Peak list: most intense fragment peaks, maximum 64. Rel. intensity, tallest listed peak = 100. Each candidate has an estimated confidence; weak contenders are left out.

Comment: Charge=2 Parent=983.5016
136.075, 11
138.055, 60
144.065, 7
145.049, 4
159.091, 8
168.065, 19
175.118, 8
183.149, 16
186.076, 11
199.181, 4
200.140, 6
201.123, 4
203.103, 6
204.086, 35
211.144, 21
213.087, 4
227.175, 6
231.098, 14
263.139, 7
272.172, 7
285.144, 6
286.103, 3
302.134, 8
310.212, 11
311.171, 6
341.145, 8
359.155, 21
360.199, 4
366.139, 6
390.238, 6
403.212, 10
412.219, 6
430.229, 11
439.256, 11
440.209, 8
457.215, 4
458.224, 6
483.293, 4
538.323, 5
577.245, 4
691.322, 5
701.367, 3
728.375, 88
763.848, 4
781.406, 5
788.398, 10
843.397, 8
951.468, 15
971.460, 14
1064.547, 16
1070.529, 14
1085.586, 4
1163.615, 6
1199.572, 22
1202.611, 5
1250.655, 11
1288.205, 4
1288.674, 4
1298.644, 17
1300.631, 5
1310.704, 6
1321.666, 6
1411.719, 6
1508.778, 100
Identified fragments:
175.118 → y1
183.149 → PL-CO internal
203.103 → a2
211.144 → PL internal
213.087 → b2-H2O
231.098 → b2
272.172 → y2
302.134 → b3
310.212 → VPL internal
341.145 → b4-H2O
359.155 → b4
403.212 → y3
430.229 → a5
439.256 → PLVE internal
440.209 → b5-H2O
457.215 → PVEM internal
458.224 → b5
538.323 → PLVEV internal
728.375 → y6
843.397 → y7
971.460 → y8
1070.529 → y9
1199.572 → y10
1298.644 → y11
1411.719 → y12
1508.778 → y13
Rank 1: TEAGVPLVEVQDPVEMPR (prob. 0.99)
Modified residues: none
Chemical formula: C85H140N22O29S
Cleavages seen: 14 of 17
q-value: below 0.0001
Order not shown by the fragments: T1-E2, P13-E15

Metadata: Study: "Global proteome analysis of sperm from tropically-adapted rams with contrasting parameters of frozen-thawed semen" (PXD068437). The sample under study is from Ovis aries. The protease here was trypsin. The spectra were recorded on Q Exactive Plus.